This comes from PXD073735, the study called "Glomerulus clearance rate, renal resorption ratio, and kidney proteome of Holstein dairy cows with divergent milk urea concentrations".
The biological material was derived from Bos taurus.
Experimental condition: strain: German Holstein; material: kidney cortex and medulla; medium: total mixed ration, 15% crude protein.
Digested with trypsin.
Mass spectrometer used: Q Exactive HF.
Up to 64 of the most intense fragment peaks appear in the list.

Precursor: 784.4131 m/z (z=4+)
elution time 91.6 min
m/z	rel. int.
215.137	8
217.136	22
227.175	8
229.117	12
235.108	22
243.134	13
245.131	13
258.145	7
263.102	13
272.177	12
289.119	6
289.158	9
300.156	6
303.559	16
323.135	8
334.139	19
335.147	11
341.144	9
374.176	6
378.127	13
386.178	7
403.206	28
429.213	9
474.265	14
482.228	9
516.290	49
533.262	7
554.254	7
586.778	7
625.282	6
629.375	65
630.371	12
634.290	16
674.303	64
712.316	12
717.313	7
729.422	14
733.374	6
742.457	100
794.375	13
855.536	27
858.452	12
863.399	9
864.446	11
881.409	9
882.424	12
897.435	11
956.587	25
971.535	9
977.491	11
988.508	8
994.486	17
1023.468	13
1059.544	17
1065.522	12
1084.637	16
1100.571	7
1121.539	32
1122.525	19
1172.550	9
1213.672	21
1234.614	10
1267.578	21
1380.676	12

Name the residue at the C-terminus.
R (arginine).

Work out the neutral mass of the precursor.
Applying (m/z − 1.00728) × 4 yields 3133.623 Da.

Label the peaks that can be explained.
289.158: y2 +NR
403.206: y3 +N
516.290: y4 +L
629.375: y5 +I
742.457: y6 +I
855.536: y7 +I
956.587: y8 +T
1084.637: y9 +Q
1213.672: y10 +E
245.131: b2 +MI
374.176: b3 +E
794.375: b6 +KYE
881.409: b7 +S
994.486: b8 +L
1065.522: b9 +A
533.262: b9^2
1267.578: b11 +SD
634.290: b11^2
1380.676: b12 +L
386.178: y3-NH3
863.399: b7-H2O
625.282: b11-H2O^2
217.136: a2
215.137: internal TI
227.175: internal LL
229.117: internal DL
243.134: internal IE
258.145: internal EK
429.213: internal LEW

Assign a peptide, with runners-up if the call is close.
MIEKYESLASDLLEWIEQTIIILNNR - near certain, 99%
Further peaks fit a co-eluting peptide: DAFLGSFLYEYSR/2 at m/z 784.37, with b3 334.139, y4 554.254, y5 717.313, y10 1234.614